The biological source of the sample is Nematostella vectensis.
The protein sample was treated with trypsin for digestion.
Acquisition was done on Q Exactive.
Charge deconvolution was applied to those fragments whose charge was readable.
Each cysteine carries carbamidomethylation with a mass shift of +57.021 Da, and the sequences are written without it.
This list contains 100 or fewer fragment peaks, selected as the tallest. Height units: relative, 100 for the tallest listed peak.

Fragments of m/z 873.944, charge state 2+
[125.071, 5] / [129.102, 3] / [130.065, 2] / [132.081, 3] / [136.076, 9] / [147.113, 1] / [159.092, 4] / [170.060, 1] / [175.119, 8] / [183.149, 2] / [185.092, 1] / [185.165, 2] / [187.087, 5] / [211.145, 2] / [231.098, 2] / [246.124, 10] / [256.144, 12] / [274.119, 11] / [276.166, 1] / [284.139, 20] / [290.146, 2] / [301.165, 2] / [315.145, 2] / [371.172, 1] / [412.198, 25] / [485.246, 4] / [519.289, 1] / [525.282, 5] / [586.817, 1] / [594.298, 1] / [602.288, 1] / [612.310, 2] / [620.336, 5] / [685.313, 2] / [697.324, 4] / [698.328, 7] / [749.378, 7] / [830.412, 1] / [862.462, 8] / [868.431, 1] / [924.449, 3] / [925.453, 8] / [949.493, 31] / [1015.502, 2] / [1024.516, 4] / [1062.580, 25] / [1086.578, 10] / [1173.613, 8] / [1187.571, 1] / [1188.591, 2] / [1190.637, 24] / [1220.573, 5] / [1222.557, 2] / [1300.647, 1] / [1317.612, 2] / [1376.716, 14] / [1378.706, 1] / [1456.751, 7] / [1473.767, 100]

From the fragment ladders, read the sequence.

Precursor m/z = 873.944, charge = 2+, neutral mass = 1745.873 Da.

Take water plus a proton (19.018) as the start and read the y series from the C-terminus:
y1 175.119: +156.101 = R
y2 290.146: +115.027 = D
y4 519.289: +229.143 = a gap, perhaps K + T
y5 620.336: +101.047 = T
y6 749.378: +129.042 = E
y7 862.462: +113.084 = L/I
y8 949.493: +87.031 = S
y9 1062.580: +113.087 = L/I
y10 1190.637: +128.057 = Q
y11 1376.716: +186.079 = W
y12 1473.767: +97.051 = P
How far from the last y ion to MH+? 273.11 = a gap, perhaps C(+57.02) + L/I, or S + W

In the b series, reading runs from the N-terminus and begins at a proton (1.007):
b2 274.119: +273.112 = a gap, perhaps C(+57.02) + L/I, or S + W
b3 371.172: +97.053 = P
b5 685.313: +314.141 = a gap, perhaps Q + W

Sequence with mass gaps: <273.112>PWQLSLET<229.143>DR. L stands for leucine or isoleucine, which have the same mass.

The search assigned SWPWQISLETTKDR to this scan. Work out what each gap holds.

SW weighs 273.111, for the gap of 273.112.
TK weighs 229.143, for the gap of 229.143.
Peptide mass: 1745.874 Da (calculated).

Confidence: 99%
What each peak is:
y1 +R 175.12
y2 +D 290.15
y4 +TK 519.29
y5 +T 620.34
y6 +E 749.38
y7 +L 862.46
y8 +S 949.49
y9 +I 1062.58
y10 +Q 1190.64
y11 +W 1376.72
y12 +P 1473.77
b2 +SW 274.12
b3 +P 371.17
b5 +WQ 685.31
y10-NH3 1173.61
y10-H2O++ 586.82
y12-NH3 1456.75
a2 246.12
internal-ET 231.10
internal-WP-CO 256.14
internal-WP 284.14
internal-WQ 315.15
internal-PWQ 412.20
internal-PWQI 525.28
internal-PWQIS 612.31
imm W 159.09